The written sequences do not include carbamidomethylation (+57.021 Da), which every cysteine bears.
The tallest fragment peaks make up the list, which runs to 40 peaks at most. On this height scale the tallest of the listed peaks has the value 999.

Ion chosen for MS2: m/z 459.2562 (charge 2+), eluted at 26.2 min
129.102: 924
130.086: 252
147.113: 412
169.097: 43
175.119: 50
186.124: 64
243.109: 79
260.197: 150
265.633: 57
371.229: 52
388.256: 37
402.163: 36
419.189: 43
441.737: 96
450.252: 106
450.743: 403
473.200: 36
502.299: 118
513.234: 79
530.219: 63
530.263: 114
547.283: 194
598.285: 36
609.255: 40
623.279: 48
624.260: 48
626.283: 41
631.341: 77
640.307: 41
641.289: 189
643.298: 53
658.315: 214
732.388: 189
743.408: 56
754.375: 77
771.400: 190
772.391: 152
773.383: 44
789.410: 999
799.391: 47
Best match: KGTENQLK
Conf.: 0.99
Molecular formula: C38H68N12O14; Monoisotopic mass: 916.4978 Da; Error: +0.1 ppm; Order not fixed by the main ion series: none
Identified fragments:
129.102: 924 y1-H2O
130.086: 252 y1-NH3
147.113: 412 y1
169.097: 43 b2-NH3
175.119: 50 ?
186.124: 64 b2
243.109: 79 int. NQ
260.197: 150 y2
265.633: 57 b5 2+
371.229: 52 y3-NH3
388.256: 37 y3
402.163: 36 int. GTEN
419.189: 43 ?
441.737: 96 ?
450.252: 106 precursor-H2O 2+
450.743: 403 precursor-NH3 2+
473.200: 36 int. TENQ
502.299: 118 y4
513.234: 79 b5-NH3
530.219: 63 ?
530.263: 114 b5
547.283: 194 ?
598.285: 36 ?
609.255: 40 ?
623.279: 48 ?
624.260: 48 ?
626.283: 41 ?
631.341: 77 y5
640.307: 41 b6-H2O
641.289: 189 b6-NH3
643.298: 53 ?
658.315: 214 b6
732.388: 189 y6
743.408: 56 a7
754.375: 77 b7-NH3
771.400: 190 b7
772.391: 152 y7-NH3
773.383: 44 ?
789.410: 999 y7
799.391: 47 ?

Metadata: Protease used: trypsin. Instrument = Orbitrap Exploris 480; fragmentation = HCD.